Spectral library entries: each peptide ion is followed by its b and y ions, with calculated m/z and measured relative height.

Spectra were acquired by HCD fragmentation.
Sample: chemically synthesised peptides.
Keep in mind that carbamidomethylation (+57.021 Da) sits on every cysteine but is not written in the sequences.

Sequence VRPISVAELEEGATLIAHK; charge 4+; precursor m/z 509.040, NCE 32
147.113|8 <y1>
256.177|9 <b2>
277.176|8 <b5 2+>
284.172|21 <y2>
326.711|6 <b6 2+>
341.716|4 <y6 2+>
353.230|2 <b3>
355.209|33 <y3>
362.229|10 <b7 2+>
377.235|2 <y7 2+>
394.556|3 <y11 3+>
405.745|9 <y8 2+>
426.751|6 <b8 2+>
466.314|16 <b4>
468.293|27 <y4>
470.267|12 <y9 2+>
483.293|1 <b9 2+>
534.788|25 <y10 2+>
553.346|100 <b5>
581.377|19 <y5>
591.330|41 <y11 2+>
652.414|91 <b6>
655.851|19 <y12 2+>
682.425|32 <y6>
691.370|27 <y13 2+>
723.451|35 <b7>
740.904|2 <y14 2+>
753.462|12 <y7>
810.483|51 <y8>
852.494|33 <b8>
939.526|42 <y9>
965.578|3 <b9>
1068.568|22 <y10>
1181.652|6 <y11>

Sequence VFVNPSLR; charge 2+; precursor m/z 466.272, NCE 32
175.119|11 <y1>
236.648|6 <y4 2+>
247.144|71 <b2>
288.203|2 <y2>
293.669|2 <y5 2+>
346.213|4 <b3>
375.235|3 <y3>
472.288|69 <y4>
586.331|67 <y5>
685.399|100 <y6>
832.468|19 <y7>

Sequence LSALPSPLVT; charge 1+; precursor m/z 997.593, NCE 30
219.134|11 <y2>
272.160|33 <b3>
385.245|14 <b4>
429.271|86 <y4>
516.303|11 <y5>
613.356|100 <y6>
726.440|14 <y7>
779.466|14 <b8>

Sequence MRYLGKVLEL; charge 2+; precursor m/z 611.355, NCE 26
132.102|5 <y1>
261.145|16 <y2>
288.149|8 <b2>
374.229|18 <y3>
375.210|6 <b6 2+>
424.744|23 <b7 2+>
451.212|5 <b3>
467.784|14 <y8 2+>
473.297|6 <y4>
481.286|53 <b8 2+>
545.807|100 <b9 2+>
564.296|27 <b4>
621.318|12 <b5>
658.413|6 <y6>
749.413|42 <b6>
848.481|59 <b7>
934.561|8 <y8>
961.565|56 <b8>

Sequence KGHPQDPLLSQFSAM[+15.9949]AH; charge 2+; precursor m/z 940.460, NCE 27
156.077|60 <y1>
227.114|30 <y2>
323.183|90 <b3>
374.149|20 <y3>
445.186|10 <y4>
532.218|20 <y5>
663.321|100 <b6>
779.372|20 <y14 2+>
827.406|20 <b15 2+>
847.901|30 <y15 2+>
862.925|40 <b16 2+>
876.412|20 <y16 2+>
894.377|20 <y8>
986.542|20 <b9>
1217.598|50 <y11>

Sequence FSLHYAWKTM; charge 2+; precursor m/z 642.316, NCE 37
150.058|84 <y1>
235.108|39 <b2>
251.106|100 <y2>
379.201|38 <y3>
468.723|7 <y7 2+>
485.251|84 <b4>
565.280|7 <y4>
567.790|7 <b9 2+>
636.317|17 <y5>
648.314|56 <b5>
719.351|82 <b6>
799.381|11 <y6>
905.430|22 <b7>
936.440|11 <y7>
1033.525|11 <b8>

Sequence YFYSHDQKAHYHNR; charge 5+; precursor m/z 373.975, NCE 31
175.119|37 <y1>
197.100|16 <y4 3+>
213.614|26 <y3 2+>
242.786|2 <y5 3+>
289.162|40 <y2>
295.146|23 <y4 2+>
311.139|5 <b2>
363.675|56 <y5 2+>
390.192|3 <y9 3+>
399.194|23 <y6 2+>
426.221|95 <y3>
435.878|76 <y10 3+>
463.241|17 <y7 2+>
464.889|62 <y11 3+>
519.243|33 <y12 3+>
527.271|10 <y8 2+>
584.784|66 <y9 2+>
589.284|100 <y4>
653.313|18 <y10 2+>
696.829|10 <y11 2+>
726.343|41 <y5>
797.380|25 <y6>
925.475|6 <y7>
1053.534|2 <y8>

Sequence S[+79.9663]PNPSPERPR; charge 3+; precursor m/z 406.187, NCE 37
175.119|15 <y1>
214.640|8 <y3 2+>
265.058|3 <b2>
272.172|18 <y2>
327.688|45 <y5 2+>
371.204|29 <y6 2+>
419.730|100 <y7 2+>
428.273|6 <y3>
476.752|28 <y8 2+>
525.278|4 <y9 2+>
654.368|27 <y5>
741.400|12 <y6>
838.453|7 <y7>

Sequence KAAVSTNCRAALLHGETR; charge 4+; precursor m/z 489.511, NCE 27
175.119|2 <y1>
200.139|4 <b2>
276.167|13 <y2>
300.148|33 <y5 2+>
356.690|7 <y6 2+>
370.245|2 <b4>
462.231|46 <y4>
484.270|7 <y9 2+>
498.605|13 <b14 3+>
500.256|7 <y13 3+>
517.612|4 <b15 3+>
529.267|30 <y14 3+>
530.272|4 <b10 2+>
560.626|4 <b16 3+>
562.290|35 <y15 3+>
565.790|9 <b11 2+>
585.969|76 <y16 3+>
599.290|22 <y5>
609.648|100 <y17 3+>
622.332|26 <b12 2+>
642.336|2 <y11 2+>
678.874|33 <b13 2+>
712.374|4 <y6>
749.881|9 <y13 2+>
793.397|46 <y14 2+>
842.931|15 <y15 2+>

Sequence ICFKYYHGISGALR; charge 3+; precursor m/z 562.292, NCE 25
175.119|9 <y1>
274.122|38 <b2>
405.733|12 <y8 2+>
416.262|9 <y4>
487.264|5 <y9 2+>
503.294|38 <y5>
506.739|16 <b7 2+>
535.250|19 <b8 2+>
568.796|11 <y10 2+>
591.792|12 <b9 2+>
616.378|15 <y6>
632.844|20 <y11 2+>
635.308|4 <b10 2+>
673.399|60 <y7>
699.337|3 <b12 2+>
706.378|100 <y12 2+>
712.349|3 <b5>
786.393|61 <y13 2+>
810.458|8 <y8>
875.412|5 <b6>
973.521|5 <y9>

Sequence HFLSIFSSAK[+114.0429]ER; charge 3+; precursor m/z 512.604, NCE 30
175.119|17 <y1>
285.135|26 <b2>
304.162|14 <y2>
309.172|5 <y4 2+>
352.688|13 <y5 2+>
396.204|13 <y6 2+>
398.219|20 <b3>
416.721|4 <b7 2+>
469.738|10 <y7 2+>
485.251|39 <b4>
546.299|43 <y3>
598.335|64 <b5>
617.337|48 <y4>
704.369|72 <y5>
745.403|24 <b6>
791.401|100 <y6>
938.469|17 <y7>

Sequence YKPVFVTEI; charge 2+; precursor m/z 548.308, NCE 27
132.102|100 <y1>
261.145|32 <y2>
292.166|73 <b2>
318.181|3 <b5 2+>
362.192|51 <y3>
367.715|4 <b6 2+>
418.239|10 <b7 2+>
461.261|5 <y4>
482.761|6 <b8 2+>
488.287|9 <b4>
608.329|10 <y5>
635.355|26 <b5>
734.424|68 <b6>
804.450|44 <y7>
835.471|61 <b7>
932.545|8 <y8>
964.514|90 <b8>

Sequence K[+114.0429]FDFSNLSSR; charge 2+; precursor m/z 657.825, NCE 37
175.119|10 <y1>
262.151|6 <y2>
349.183|12 <y3>
390.214|5 <b2>
462.267|8 <y4>
505.241|6 <b3>
576.310|11 <y5>
652.309|1 <b4>
663.342|34 <y6>
810.410|60 <y7>
925.437|100 <y8>
1072.506|57 <y9>